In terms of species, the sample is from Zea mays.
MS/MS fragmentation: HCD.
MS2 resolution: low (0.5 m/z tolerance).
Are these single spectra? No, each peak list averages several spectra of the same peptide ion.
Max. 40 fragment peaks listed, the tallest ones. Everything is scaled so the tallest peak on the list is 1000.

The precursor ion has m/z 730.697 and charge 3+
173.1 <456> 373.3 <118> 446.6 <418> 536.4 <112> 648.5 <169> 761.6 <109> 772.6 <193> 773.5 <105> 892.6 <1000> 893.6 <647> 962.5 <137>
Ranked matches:
1) TAMPM(ox)VGMGTASFPLVHEAVK: doubtful
2) TAM(ox)PMVGMGTASFPLVHEAVK: doubtful
3) TAMPMVGM(ox)GTASFPLVHEAVK: doubtful
These differ only in where the modification sits.
Peak assignments, assuming the first:
173.1 <456> [b2] 373.3 <118> [a4] 446.6 <418> [y4] 536.4 <112> [none] 648.5 <169> [none] 761.6 <109> [none] 772.6 <193> [y15(2+)] 773.5 <105> [none] 892.6 <1000> [y8] 893.6 <647> [y8+i] 962.5 <137> [none]